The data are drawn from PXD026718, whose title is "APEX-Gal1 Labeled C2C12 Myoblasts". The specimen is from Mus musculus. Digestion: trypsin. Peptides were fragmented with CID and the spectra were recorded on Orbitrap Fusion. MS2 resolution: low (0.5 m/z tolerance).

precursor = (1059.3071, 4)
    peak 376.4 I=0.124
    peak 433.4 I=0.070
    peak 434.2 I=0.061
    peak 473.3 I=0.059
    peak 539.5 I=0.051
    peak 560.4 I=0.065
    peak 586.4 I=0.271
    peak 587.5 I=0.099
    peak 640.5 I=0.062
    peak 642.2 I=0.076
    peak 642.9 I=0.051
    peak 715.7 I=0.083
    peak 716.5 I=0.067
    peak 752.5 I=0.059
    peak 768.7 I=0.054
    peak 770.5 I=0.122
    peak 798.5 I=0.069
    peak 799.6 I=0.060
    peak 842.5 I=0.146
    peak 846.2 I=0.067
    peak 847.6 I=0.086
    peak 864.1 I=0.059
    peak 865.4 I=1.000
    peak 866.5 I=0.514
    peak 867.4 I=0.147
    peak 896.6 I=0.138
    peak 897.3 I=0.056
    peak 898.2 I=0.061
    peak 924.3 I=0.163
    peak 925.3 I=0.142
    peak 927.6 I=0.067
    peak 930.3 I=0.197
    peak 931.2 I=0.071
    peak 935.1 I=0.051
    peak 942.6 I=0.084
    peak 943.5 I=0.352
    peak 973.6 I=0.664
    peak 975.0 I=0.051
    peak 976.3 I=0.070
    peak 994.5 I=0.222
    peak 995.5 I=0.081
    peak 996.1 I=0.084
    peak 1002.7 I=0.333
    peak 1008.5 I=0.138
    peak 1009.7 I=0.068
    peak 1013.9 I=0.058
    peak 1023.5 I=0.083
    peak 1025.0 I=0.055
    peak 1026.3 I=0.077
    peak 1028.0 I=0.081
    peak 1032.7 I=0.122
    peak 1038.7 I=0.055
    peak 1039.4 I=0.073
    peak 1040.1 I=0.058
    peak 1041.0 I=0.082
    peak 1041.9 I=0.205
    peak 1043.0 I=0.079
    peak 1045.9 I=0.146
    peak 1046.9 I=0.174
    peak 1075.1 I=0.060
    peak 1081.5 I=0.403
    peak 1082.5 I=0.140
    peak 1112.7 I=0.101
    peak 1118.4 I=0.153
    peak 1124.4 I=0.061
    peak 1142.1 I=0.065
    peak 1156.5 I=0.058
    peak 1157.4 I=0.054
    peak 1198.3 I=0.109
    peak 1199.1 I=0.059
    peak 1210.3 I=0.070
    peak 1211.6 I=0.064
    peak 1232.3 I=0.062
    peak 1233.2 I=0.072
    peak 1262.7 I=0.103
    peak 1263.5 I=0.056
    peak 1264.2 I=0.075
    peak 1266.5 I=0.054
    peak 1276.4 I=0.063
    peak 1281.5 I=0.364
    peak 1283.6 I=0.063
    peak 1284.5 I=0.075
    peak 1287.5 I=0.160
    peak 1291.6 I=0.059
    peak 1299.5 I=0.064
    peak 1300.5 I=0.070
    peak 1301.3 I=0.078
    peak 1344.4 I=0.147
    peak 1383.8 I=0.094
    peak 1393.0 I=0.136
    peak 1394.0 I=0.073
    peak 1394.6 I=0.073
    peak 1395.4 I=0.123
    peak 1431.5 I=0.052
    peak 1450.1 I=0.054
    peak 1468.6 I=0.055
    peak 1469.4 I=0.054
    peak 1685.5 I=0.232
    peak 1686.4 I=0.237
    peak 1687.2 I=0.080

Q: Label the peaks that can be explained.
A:
- y5, 865.4
- y6, 994.5
- y7, 1081.5
- b2, 473.3
- b3, 586.4
- b5, 770.5
- b7, 924.3
- b10, 1283.6
- b13++, 943.5
- b18++, 1198.3
- b19++, 1262.7
- b20++, 1344.4
- b26++, 1685.5
- b3 isotope, 587.5
- y5 isotope, 866.5
- y6 isotope, 995.5
- y7 isotope, 1082.5

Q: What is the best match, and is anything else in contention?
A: (+229.16)-DQIPSPGLM(+15.99)VFPK(+229.16)PQTALEYTFSMSEPQTYK(+229.16) [0.98]

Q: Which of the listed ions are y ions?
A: y5, y6 and y7.

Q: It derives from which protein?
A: Sodium/potassium-transporting ATPase subunit beta-3 (Atp1b3, P97370), residues 74 to 104.

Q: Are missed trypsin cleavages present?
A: None present.

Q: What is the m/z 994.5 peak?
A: m/z 994.5 = y6; the last 6 residues (EPQTYK), charge 1+.